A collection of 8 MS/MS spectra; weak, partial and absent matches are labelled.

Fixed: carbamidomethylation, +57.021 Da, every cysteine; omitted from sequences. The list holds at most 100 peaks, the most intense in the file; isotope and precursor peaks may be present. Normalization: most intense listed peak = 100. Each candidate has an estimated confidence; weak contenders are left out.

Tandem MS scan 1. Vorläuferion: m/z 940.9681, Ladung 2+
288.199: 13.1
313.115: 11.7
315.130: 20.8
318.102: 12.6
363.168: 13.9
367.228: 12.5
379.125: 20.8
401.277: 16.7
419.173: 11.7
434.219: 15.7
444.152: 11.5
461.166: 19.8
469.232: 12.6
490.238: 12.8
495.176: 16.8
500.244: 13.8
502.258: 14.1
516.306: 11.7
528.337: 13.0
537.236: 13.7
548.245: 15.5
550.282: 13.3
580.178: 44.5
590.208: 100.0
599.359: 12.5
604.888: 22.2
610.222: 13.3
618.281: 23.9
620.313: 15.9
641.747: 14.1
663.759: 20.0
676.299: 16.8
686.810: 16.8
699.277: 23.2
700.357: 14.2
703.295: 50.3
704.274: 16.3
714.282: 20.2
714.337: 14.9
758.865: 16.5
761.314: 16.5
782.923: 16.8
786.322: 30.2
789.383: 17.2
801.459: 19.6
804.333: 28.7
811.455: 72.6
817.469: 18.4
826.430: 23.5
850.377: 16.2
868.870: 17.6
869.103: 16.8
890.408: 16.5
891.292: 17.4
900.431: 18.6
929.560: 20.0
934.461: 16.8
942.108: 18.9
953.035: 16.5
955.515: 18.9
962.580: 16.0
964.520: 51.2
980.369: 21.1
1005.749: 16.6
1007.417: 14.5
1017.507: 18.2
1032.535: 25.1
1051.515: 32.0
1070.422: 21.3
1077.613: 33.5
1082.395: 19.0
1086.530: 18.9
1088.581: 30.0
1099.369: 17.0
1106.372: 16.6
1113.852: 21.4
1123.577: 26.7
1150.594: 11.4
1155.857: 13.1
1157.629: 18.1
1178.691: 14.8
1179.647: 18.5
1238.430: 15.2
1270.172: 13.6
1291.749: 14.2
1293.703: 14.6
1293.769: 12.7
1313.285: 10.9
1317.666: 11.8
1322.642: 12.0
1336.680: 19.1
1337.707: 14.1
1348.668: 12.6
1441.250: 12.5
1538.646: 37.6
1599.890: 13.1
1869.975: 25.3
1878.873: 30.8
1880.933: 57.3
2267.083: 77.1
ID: [Delta:H(2)C(2)]-FEDGDLTLYQSNAILR (0.40)
Measured neutral mass: 1879.922 Da
Peak assignments: y2 at 288.20, b5 at 590.21, b6 at 703.30, b7-H2O at 786.32, y7 at 801.46, b7 at 804.33, y8 at 964.52, y9 at 1077.61, y11 at 1291.75, precursor at 1880.93

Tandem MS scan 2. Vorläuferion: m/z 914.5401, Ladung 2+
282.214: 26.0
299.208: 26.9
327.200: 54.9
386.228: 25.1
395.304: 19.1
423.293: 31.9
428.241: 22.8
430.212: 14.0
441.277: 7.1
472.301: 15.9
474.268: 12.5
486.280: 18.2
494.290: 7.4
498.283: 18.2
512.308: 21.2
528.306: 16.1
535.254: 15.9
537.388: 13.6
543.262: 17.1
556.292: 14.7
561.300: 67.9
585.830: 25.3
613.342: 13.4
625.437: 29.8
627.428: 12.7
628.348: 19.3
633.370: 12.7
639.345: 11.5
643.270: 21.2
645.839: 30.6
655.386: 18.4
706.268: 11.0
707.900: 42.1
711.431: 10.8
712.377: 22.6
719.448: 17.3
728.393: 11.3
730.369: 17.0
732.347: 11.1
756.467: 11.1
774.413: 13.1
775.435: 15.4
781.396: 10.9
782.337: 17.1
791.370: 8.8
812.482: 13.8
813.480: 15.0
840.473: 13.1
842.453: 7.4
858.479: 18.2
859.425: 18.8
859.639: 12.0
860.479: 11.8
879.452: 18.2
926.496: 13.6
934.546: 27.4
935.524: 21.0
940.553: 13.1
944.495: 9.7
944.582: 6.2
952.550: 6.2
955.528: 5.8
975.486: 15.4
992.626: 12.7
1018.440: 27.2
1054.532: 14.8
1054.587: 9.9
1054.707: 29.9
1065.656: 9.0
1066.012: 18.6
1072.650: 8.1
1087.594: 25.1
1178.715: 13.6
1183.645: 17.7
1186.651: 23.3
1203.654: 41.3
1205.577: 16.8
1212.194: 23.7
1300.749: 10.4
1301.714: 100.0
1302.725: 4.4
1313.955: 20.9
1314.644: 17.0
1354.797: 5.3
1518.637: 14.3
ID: NVIFSPLSITMPLVLLA (0.80)
Measured neutral mass: 1827.066 Da
Peak assignments: a3 at 299.21, b3 at 327.20, b4 at 474.27, b5 at 561.30, y6 at 625.44, y7 at 756.47, b8-H2O at 840.47, b8 at 858.48, b10-H2O at 1054.59, b11 at 1203.65, y13 at 1354.80

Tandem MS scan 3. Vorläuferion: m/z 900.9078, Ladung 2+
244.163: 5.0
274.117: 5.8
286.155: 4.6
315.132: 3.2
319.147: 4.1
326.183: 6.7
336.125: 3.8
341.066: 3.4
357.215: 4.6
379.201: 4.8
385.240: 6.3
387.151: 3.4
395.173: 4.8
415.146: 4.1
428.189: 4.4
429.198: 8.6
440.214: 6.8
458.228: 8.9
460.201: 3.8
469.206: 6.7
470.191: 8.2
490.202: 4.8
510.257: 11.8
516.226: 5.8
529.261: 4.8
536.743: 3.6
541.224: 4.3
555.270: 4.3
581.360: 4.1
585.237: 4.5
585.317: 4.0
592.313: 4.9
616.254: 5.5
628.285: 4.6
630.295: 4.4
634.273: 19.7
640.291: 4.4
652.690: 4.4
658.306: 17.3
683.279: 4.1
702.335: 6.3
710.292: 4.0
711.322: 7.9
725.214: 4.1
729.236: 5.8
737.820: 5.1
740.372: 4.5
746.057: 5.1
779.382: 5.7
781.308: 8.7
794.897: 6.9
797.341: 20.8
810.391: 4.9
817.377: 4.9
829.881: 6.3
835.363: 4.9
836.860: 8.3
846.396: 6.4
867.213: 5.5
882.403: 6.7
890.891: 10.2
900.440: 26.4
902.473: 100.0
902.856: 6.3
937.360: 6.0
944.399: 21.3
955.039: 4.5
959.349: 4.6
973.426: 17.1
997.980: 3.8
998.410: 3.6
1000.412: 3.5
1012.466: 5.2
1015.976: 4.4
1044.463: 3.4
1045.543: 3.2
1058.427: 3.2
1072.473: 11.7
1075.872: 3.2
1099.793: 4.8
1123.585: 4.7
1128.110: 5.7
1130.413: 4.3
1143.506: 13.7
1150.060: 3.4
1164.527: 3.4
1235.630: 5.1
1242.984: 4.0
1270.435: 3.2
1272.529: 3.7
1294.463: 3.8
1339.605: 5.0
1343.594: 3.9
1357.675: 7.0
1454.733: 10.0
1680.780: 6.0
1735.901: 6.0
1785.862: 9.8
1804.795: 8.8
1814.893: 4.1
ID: AAVSEAEAQFYEQN[Deamidated]SR (0.70); AAVSEAEAQFYEQ[Deamidated]NSR (0.30)
The doubt is over which residue is modified.
Protein's organism: Mus musculus | Measured neutral mass: 1799.801 Da
Peak assignments under the best match: b5-H2O at 440.21, b5 at 458.23, b6 at 529.26, y8^2 at 536.74, y5 at 634.27, b7-H2O at 640.29, b7 at 658.31, b8-H2O at 711.32, y6 at 797.34, y14^2 at 829.88, y7 at 944.40, y8 at 1072.47, y9 at 1143.51, y10 at 1272.53, y11 at 1343.59

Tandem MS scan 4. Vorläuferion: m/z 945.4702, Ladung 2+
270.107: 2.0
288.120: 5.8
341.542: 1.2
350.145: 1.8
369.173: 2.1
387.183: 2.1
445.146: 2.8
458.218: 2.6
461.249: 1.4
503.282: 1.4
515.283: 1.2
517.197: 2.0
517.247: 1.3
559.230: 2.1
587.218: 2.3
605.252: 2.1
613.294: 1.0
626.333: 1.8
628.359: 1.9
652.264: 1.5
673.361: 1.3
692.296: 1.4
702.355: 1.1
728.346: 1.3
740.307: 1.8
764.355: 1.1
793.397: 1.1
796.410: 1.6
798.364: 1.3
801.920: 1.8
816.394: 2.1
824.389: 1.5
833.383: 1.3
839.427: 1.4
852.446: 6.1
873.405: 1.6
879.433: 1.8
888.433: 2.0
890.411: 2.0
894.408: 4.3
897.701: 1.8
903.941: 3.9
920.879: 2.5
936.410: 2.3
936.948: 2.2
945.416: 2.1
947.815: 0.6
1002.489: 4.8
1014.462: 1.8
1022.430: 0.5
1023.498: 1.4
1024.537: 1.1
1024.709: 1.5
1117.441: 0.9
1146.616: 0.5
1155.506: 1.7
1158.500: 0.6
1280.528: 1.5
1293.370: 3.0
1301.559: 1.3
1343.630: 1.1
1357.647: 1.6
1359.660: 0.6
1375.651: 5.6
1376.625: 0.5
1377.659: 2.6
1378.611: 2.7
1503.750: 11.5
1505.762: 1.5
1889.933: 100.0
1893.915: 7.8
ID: ADTVKPEFYLNSYTNK (0.90)
Calculated mass: 1888.9207 Da | Protein's organism: Mus musculus | Measured neutral mass: 1888.926 Da
Peak assignments: b3-H2O at 270.11, b3 at 288.12, b4-H2O at 369.17, b4 at 387.18, b5 at 515.28, b9-H2O^2 at 517.25, y13-NH3^2 at 793.40, y13^2 at 801.92, y7 at 839.43, y14^2 at 852.45, precursor-NH3^2 at 936.95, y8 at 1002.49, y11-H2O at 1357.65, y11 at 1375.65, y12 at 1503.75, precursor at 1889.93

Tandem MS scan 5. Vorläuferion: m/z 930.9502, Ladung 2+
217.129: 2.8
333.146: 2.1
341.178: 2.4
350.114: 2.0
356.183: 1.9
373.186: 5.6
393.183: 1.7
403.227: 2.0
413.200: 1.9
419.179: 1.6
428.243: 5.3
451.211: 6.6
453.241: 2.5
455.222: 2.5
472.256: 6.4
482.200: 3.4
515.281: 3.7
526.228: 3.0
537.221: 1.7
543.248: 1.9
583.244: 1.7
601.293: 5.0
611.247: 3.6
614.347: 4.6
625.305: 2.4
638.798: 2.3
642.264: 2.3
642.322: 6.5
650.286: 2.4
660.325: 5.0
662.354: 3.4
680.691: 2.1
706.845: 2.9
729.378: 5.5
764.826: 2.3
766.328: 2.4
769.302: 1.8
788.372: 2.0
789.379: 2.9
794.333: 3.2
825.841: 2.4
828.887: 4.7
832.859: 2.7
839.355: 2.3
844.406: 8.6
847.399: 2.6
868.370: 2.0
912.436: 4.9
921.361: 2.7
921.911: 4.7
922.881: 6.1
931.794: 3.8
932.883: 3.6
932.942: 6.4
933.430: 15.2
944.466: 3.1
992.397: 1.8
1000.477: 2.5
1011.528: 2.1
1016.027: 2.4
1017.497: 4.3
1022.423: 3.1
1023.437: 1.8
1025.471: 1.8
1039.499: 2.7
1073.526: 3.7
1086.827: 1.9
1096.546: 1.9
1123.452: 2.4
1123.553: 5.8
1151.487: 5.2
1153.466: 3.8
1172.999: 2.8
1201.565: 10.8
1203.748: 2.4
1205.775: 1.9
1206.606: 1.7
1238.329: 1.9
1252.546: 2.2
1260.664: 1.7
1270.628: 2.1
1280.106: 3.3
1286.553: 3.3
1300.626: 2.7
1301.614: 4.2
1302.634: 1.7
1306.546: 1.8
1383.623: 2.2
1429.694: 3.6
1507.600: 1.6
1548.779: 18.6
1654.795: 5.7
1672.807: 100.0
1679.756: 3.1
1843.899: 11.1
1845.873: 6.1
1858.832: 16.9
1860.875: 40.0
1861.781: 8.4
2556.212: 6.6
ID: STPFQVEEVDDVSPSPK (0.99)
Calculated mass: 1859.8789 Da | Protein's organism: Mus musculus | Measured neutral mass: 1859.886 Da
Peak assignments: internal PFQ at 373.19, y4 at 428.24, internal PFQV at 472.26, y5 at 515.28, b5-H2O at 543.25, y11^2 at 601.29, y6 at 614.35, b6-H2O at 642.32, b6 at 660.33, y7 at 729.38, y14^2 at 788.37, b7 at 789.38, y8 at 844.41, b9-NH3 at 1000.48, b9 at 1017.50, y11 at 1201.57, y12 at 1300.63, y15-H2O at 1654.80, y15 at 1672.81, precursor at 1860.88

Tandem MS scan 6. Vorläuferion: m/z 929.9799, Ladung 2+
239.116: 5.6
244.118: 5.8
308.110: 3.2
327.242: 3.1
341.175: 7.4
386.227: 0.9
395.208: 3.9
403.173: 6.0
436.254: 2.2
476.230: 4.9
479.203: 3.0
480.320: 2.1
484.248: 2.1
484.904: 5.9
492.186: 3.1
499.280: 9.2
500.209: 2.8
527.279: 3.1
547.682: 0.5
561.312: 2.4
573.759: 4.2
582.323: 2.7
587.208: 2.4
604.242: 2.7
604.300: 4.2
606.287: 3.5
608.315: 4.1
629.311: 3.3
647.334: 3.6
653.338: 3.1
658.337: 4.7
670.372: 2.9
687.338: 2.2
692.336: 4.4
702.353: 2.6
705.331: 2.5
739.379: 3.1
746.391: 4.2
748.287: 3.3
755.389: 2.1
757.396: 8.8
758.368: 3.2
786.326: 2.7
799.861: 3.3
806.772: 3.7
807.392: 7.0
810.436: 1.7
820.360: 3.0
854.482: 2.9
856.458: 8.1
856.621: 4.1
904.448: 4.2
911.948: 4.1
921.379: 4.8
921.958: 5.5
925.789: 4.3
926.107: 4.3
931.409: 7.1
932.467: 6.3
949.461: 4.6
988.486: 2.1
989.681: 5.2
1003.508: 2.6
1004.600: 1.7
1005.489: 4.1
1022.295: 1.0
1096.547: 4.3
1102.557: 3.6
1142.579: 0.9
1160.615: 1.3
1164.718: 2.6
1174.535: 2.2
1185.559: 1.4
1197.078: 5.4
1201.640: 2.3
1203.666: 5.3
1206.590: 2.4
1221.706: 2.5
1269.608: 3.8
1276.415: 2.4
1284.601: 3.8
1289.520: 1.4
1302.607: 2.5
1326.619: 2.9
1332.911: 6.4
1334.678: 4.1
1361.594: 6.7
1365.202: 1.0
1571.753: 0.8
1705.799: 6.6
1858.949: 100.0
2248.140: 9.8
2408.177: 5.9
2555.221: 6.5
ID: none found
Measured neutral mass: 1857.945 Da

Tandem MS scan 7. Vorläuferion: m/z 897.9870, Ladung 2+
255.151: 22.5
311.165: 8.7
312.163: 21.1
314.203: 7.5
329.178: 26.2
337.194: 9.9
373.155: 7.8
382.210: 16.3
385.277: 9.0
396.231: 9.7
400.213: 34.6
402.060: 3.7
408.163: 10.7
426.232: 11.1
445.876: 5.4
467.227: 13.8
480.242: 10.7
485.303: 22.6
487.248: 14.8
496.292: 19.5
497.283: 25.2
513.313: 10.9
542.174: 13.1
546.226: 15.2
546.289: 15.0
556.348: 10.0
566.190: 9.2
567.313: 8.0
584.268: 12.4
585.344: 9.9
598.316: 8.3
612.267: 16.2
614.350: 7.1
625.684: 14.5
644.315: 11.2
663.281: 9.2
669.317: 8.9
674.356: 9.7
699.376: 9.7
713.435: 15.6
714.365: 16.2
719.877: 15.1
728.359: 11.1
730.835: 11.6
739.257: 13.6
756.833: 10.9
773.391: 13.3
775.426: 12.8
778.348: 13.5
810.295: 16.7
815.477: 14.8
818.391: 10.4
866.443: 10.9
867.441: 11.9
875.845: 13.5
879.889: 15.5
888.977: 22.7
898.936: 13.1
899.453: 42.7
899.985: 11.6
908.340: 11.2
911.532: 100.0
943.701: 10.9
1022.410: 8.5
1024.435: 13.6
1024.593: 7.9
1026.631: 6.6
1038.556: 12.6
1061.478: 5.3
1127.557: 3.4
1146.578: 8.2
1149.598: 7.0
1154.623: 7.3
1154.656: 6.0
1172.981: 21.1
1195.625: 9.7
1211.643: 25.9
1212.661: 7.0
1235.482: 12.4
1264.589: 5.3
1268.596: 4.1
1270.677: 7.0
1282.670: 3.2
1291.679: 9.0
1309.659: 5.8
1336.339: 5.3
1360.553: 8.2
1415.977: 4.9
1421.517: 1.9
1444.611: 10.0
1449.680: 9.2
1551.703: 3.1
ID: QVTALAGDQPTVQTPLR (0.99)
Calculated mass: 1793.9636 Da | Protein's organism: Mus musculus | Measured neutral mass: 1793.959 Da
Peak assignments: b3-H2O at 311.17, b3 at 329.18, b4-H2O at 382.21, b4 at 400.21, internal QPTV at 426.23, b5 at 513.31, b6-NH3 at 567.31, y5 at 614.35, y6 at 713.44, y15-H2O^2 at 775.43, b9-H2O at 866.44, b9-H2O 13C at 867.44, precursor-H2O^2 at 888.98, y8 at 911.53, y10 at 1154.62, y11 at 1211.64, y12 at 1282.67, b13-H2O at 1291.68, b13 at 1309.66

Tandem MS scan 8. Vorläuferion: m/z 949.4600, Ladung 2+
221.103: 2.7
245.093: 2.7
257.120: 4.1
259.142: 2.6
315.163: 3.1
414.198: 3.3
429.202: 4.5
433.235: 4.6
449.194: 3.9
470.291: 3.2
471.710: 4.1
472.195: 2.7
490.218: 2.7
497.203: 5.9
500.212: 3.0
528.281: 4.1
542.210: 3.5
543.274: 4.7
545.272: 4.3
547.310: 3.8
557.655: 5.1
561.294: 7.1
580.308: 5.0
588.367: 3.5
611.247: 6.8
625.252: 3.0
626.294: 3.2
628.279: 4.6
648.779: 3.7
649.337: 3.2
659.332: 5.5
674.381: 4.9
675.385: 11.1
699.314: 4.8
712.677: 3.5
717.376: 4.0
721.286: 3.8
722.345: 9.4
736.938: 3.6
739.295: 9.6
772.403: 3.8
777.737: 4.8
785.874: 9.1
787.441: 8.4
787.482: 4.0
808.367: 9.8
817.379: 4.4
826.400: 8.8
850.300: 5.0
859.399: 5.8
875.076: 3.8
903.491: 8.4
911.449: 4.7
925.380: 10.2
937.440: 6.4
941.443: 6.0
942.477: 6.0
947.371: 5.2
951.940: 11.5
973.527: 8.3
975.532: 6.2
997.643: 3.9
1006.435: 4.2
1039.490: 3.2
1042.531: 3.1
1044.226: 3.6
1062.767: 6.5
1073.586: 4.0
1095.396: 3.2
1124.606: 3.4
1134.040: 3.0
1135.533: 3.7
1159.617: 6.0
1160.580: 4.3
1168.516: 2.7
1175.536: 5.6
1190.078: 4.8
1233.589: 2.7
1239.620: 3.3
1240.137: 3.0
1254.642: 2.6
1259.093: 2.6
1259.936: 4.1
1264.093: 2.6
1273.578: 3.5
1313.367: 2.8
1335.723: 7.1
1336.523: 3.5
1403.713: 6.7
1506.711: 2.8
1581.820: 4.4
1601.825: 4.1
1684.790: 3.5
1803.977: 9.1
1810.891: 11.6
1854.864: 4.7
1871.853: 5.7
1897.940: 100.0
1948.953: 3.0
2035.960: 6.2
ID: YFN[Deamidated]ANQWADILQASGAK (0.90); YFNAN[Deamidated]QWADILQASGAK (0.05)
The doubt is over which residue is modified.
Calculated mass: 1896.9006 Da | Protein's organism: Mus musculus | Measured neutral mass: 1896.905 Da
Peak assignments under the best match: y5 at 433.24, b4 at 497.20, y6 at 561.29, y11^2 at 580.31, b5 at 611.25, y7 at 674.38, b6-H2O at 721.29, b6 at 739.30, y15-NH3^2 at 785.87, y8 at 787.48, y16-NH3^2 at 859.40, b7 at 925.38, y10 at 973.53, y11 at 1159.62

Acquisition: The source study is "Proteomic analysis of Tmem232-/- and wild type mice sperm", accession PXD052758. The sample originates from Mus musculus. The peptides come from proteins digested with trypsin. Source instrument: timsTOF Pro. Fragment peaks have been charge-reduced to 1+ wherever their charge could be determined.